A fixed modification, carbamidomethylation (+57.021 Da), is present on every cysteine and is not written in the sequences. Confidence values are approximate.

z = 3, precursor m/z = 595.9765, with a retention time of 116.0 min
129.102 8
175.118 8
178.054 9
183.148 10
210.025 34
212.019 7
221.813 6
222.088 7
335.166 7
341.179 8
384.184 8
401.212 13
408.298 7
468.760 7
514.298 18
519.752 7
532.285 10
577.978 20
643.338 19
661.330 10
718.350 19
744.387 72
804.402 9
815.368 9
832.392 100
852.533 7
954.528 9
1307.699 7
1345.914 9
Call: RLDFEGNPLTELPER
Confidence: near certain, 99%
Chemical formula: C78H124N22O26
Calculated monoisotopic mass: 1784.9057 Da
Error: +1.1 ppm
Cleavages seen: 9 of 14
Order taken from the database: R1-F4, P8-L9, P13-E14
Labelled peaks: 175.118 (y(1)), 384.184 (y(3)-17), 401.212 (y(3)), 468.760 (y(8)-18(2+)), 514.298 (y(4)), 532.285 (b(4)), 643.338 (y(5)), 661.330 (b(5)), 718.350 (b(6)), 744.387 (y(6)), 804.402 (a(7)), 815.368 (b(7)-17), 832.392 (b(7)), 954.528 (y(8))

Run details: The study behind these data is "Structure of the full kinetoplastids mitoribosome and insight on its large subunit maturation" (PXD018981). The study's record names Leishmania tarentolae and Trypanosoma cruzi cruzi. For digestion, trypsin was used. Instrument | Q Exactive.